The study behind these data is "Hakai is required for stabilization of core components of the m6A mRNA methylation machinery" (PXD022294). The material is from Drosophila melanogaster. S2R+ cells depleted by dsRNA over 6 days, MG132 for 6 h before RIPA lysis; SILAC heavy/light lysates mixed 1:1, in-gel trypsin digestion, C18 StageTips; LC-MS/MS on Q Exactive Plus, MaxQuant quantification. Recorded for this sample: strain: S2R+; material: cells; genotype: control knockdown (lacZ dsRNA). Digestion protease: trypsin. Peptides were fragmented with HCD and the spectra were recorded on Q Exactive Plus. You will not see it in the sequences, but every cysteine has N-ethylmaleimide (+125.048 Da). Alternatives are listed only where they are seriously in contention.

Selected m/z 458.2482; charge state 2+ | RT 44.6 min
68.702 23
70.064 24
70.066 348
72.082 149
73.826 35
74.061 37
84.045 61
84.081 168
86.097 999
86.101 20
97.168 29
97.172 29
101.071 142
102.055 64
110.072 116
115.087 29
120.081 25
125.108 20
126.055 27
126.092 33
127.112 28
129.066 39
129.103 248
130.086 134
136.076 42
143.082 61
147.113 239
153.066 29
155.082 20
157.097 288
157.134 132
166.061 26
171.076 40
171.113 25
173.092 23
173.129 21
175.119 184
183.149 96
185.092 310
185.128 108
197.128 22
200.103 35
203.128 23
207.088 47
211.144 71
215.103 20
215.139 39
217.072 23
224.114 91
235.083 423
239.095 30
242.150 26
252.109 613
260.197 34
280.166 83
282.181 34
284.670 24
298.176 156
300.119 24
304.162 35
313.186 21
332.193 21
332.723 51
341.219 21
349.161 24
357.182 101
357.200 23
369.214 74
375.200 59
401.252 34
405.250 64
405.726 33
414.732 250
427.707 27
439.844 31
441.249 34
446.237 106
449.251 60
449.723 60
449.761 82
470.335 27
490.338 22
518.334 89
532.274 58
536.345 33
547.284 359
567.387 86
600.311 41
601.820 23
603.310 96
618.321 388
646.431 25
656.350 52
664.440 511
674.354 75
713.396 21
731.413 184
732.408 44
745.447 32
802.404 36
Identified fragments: 70.066: Imm-P, 74.061: Imm-T, 84.045: Imm-E-H2O, 86.097: Imm-L/I, 102.055: Imm-E, 115.087: int(AA-CO), 143.082: int(AA), 155.082: int(AT-H2O), 157.097: a2, 157.134: int(LA-CO), 173.092: int(AT), 175.119: y1, 183.149: int(PL-CO), 185.092: b2, 185.128: int(LA), 211.144: int(PL), 280.166: b3-H2O, 282.181: int(PLA), 298.176: b3, 304.162: y2, 341.219: a4, 357.200: y7-H2O^2, 369.214: b4, 375.200: y3, 405.726: y8-H2O^2, 414.732: y8^2, 446.237: y4, 547.284: y5, 600.311: y6-H2O, 618.321: y6, 713.396: y7-H2O
Proposed peptide: SPLATAAER
Confidence: almost certain
Modifications: none; Formula: C38H66N12O14; Bond coverage: 8 of 8; From protein: RING-type E3 ubiquitin transferase (mib2, Q9VJ14); Protein positions: 396-404; Taxon: Drosophila melanogaster; Observed mass: 914.482 Da
Probable second peptide in the scan: NHPPPLIK, charge 2, m/z 458.27; its peaks: 147.113: y1, 252.109: b2, 260.197: y2, 349.161: b3, 470.335: y4, 567.387: y5, 656.350: b6, 664.440: y6